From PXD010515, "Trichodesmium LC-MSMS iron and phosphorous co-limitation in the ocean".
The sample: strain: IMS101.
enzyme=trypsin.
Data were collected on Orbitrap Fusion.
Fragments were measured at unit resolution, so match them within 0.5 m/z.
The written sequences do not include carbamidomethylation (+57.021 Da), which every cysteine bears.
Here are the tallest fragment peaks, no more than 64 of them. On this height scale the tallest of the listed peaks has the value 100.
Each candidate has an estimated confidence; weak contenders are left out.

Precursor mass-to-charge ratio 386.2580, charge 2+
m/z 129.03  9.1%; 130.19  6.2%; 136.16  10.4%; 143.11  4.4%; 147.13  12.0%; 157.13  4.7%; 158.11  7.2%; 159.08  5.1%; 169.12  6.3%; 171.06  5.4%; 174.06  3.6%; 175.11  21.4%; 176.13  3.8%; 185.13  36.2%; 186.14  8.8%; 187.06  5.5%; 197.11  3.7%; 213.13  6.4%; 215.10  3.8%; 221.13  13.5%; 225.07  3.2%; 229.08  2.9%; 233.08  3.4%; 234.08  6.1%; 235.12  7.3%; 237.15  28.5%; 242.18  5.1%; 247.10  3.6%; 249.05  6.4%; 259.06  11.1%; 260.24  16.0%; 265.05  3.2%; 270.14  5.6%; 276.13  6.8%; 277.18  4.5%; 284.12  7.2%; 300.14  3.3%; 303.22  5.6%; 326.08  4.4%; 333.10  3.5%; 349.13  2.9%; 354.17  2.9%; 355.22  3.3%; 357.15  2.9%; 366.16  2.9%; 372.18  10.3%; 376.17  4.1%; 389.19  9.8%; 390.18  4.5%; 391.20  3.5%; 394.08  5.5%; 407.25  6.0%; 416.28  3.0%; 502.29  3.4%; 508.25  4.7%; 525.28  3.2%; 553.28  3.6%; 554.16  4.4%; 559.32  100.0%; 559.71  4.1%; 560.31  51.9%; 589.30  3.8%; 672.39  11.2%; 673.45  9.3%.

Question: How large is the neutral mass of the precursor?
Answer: Using (m/z − 1.00728) × 2, the mass is 770.501 Da.

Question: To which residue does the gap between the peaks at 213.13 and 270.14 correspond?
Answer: Observed 57.01, residue mass 57.02, matched to glycine (G).

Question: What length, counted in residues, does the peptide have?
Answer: 7 amino acid residues.

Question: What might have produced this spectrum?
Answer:
- VIGILTR: 0.99

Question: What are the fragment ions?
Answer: 175.11 is y1, 185.13 is a2, 213.13 is b2, 242.18 is a3, 259.06 is y2-NH3, 270.14 is b3, 276.13 is y2, 372.18 is y3-NH3, 389.19 is y3, 502.29 is y4, 559.32 is y5, 672.39 is y6